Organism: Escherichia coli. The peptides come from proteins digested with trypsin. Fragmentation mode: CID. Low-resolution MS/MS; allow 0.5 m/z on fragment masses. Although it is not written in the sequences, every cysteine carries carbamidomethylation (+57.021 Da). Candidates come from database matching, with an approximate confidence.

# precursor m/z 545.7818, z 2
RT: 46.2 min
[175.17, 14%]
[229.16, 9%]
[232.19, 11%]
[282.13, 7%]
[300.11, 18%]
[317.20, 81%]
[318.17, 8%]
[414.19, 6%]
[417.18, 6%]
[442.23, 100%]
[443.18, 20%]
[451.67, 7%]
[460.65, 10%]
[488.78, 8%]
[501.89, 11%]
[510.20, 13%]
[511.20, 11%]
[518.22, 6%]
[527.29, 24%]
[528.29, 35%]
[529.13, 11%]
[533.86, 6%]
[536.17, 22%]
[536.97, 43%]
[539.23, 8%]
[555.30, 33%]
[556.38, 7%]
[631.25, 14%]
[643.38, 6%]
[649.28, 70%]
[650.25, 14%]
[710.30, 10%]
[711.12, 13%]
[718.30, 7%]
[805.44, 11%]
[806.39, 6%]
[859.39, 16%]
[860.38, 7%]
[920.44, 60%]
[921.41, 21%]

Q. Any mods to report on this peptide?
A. Yes. On the peptide: dioxidation on M5.

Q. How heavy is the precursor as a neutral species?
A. Using (m/z − 1.00728) × 2, the mass is 1089.549 Da.

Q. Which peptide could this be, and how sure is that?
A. AVDSM[Dioxidation]IPIGR
Confidence: fairly high, 90%

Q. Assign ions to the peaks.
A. 442.23 = y(4), 649.28 = b(6), 920.44 = y(8), 536.97 = prec-H2O++, 555.30 = y(5), 536.17 = b(5), 921.41 = y(8) isotope, 443.18 = y(4) isotope, 859.39 = b(8), 175.17 = y(1), 631.25 = b(6)-H2O, 650.25 = b(6) isotope, 510.20 = y(9)++, 232.19 = y(2), 805.44 = y(7), 460.65 = y(8)++, 556.38 = y(5) isotope, 860.38 = b(8) isotope, 451.67 = y(8)-H2O++, 518.22 = b(5)-H2O, 806.39 = y(7) isotope

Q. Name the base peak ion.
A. m/z: 442.23 | Ion: y(4) | Description: the last 4 residues (PIGR), charge 1+